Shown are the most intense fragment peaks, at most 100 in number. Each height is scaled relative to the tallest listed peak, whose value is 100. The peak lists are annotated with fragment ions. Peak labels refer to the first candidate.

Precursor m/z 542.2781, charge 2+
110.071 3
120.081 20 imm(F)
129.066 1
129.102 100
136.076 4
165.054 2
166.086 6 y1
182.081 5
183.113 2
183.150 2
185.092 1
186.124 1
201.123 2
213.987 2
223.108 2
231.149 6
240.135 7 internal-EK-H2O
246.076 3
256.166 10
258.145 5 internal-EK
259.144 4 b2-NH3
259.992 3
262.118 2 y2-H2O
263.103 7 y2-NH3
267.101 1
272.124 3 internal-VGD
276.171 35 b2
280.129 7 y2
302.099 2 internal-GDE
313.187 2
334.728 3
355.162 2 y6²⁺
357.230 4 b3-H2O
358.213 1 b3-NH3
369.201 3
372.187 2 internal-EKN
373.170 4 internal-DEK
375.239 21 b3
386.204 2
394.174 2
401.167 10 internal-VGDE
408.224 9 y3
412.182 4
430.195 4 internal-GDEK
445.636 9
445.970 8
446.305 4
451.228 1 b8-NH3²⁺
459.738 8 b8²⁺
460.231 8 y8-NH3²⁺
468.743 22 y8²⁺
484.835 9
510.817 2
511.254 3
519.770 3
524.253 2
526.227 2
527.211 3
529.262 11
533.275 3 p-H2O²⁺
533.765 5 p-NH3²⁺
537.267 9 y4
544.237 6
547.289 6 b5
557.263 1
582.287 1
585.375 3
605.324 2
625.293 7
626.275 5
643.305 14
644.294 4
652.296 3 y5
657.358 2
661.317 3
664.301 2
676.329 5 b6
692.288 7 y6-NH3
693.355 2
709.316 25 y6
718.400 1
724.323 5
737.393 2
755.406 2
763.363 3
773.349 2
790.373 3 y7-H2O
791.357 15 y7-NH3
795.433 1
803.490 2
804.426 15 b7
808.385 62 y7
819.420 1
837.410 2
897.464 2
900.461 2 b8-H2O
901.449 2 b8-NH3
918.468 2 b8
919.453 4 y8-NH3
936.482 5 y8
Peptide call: FKVGDEKNF (confidence 0.99)
Intensity explained: 56%
Bonds covered: 8 of 8
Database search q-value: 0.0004
Taxon: Homo sapiens
Measured neutral mass: 1082.542 Da
Residues the ladder does not order: none

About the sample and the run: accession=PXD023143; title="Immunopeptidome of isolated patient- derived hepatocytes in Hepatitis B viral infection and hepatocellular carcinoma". The specimen is from Homo sapiens. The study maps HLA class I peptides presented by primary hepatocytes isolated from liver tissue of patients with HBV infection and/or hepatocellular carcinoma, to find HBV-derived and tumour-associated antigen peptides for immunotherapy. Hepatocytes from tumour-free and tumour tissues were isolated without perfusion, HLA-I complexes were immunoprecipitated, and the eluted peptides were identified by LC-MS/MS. Sample conditions: extract: HLA-I bound peptides (immunoprecipitation). These are peptides measured without any protease digest. Instrument used: Orbitrap Fusion Lumos. Fragmentation used: HCD.